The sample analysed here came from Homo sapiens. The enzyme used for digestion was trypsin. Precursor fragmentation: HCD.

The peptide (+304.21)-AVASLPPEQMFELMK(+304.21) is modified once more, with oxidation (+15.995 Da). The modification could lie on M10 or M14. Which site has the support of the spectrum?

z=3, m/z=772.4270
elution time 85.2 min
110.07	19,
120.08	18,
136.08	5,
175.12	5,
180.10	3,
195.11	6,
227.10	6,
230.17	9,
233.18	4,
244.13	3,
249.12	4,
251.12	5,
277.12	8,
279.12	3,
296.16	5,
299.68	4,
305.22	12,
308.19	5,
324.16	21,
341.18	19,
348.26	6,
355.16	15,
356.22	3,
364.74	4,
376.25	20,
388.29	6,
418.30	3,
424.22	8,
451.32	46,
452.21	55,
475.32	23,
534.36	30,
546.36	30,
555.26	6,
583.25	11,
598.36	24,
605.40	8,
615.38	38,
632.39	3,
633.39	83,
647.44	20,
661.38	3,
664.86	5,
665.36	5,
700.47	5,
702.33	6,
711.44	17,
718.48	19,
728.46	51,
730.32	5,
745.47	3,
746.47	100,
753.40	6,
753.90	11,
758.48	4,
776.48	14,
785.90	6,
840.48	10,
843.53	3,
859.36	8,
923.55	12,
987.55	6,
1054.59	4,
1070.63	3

On the basis of y2 at 598.36, y3 at 711.44 and y4 at 840.48, the site that fits is M14, not M10. Answer: M14 ((+304.21)-AVASLPPEQMFELM(+15.99)K(+304.21)).

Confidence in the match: confident, 99%
Peak labels:
immonium F	120.08
internal PP	195.11
internal PE	227.10
internal FE-28	249.12
internal MF-28	251.12
internal FE	277.12
internal MF	279.12
y2^2	299.68
whole tag	305.22
internal PPE	324.16
a1	348.26
internal PEQ	355.16
y3^2	356.22
b1	376.25
y1	451.32
internal PPEQ	452.21
b2	475.32
y2-64	534.36
b3	546.36
internal PPEQM	583.25
y2	598.36
a4	605.40
b4-18	615.38
b4	633.39
y3-64	647.44
y3	711.44
a5	718.48
b5-18	728.46
internal PPEQMF	730.32
b5	746.47
y4-64	776.48
y4	840.48
b6	843.53
y5-64	923.55
y5	987.55
y6-64	1054.59